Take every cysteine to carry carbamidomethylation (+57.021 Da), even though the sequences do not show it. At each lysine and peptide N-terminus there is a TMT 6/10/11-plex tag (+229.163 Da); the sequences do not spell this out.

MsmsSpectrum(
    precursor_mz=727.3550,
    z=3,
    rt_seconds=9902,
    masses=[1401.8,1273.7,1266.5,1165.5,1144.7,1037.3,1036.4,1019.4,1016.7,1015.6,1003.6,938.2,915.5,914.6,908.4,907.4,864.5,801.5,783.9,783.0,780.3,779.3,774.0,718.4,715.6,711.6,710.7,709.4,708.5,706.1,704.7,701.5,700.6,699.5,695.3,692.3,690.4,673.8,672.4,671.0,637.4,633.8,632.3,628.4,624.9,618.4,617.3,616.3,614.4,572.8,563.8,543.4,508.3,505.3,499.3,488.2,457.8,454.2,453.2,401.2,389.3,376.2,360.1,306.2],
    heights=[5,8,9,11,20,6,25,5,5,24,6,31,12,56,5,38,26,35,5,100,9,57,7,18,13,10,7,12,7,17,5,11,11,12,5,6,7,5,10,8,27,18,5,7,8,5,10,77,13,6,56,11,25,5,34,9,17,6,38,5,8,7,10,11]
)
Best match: TLVEEITEEQYYM(ox)MR
P(correct): 0.90
Alternative assignments: TLVEEITEEQYYMM(ox)R 0.10
The peaks do not settle the modification site.
Chemical formula: C92[13C]4H151N20[15N]O32S2; Theoretical neutral mass: 2179.0380 Da; Precursor mass error: +2.4 ppm; Share of listed intensity explained: 80%; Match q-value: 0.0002; Order taken from the database: T1-V3
Assigned peaks under the best match:
  306.2 y2
  453.2 y3
  457.8 b6 2+
  499.3 b7-H2O 2+
  508.3 b7 2+
  543.4 b3
  563.8 b8-H2O 2+
  572.8 b8 2+
  616.3 y4
  617.3 y4 isotope
  624.9 y9-H2O 2+
  628.4 b9-H2O 2+
  633.8 y9 2+
  637.4 b9 2+
  672.4 b4
  690.4 y10 2+
  692.3 b10-H2O 2+
  774.0 b11-H2O 2+
  779.3 y5
  780.3 y5 isotope
  783.0 b11 2+
  801.5 b5
  864.5 b12 2+
  907.4 y6
  908.4 y6 isotope
  914.6 b6
  915.5 b6 isotope
  938.2 b13 2+
  1003.6 b14 2+
  1015.6 b7
  1016.7 b7 isotope
  1019.4 y7-NH3
  1036.4 y7
  1037.3 y7 isotope
  1144.7 b8
  1165.5 y8
  1266.5 y9
  1273.7 b9
  1401.8 b10

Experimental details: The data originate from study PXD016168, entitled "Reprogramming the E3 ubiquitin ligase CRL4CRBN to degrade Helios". Sample: Homo sapiens. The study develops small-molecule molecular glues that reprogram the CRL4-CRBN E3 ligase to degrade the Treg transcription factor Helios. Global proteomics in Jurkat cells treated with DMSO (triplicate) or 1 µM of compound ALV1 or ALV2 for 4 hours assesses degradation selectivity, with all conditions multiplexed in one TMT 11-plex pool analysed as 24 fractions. Recorded for this sample: run type: fraction series; strain: Jurkat; material: cells; health: T-cell acute lymphoblastic leukemia cell line; time: 4 hours; tmt channels: vehicle (DMSO) x3, ALV1 1 µM, ALV2 1 µM; fraction: 7. The proteins were cleaved with trypsin. Data were collected with CID fragmentation on Orbitrap Fusion Lumos. Fragment tolerance: 0.5 m/z.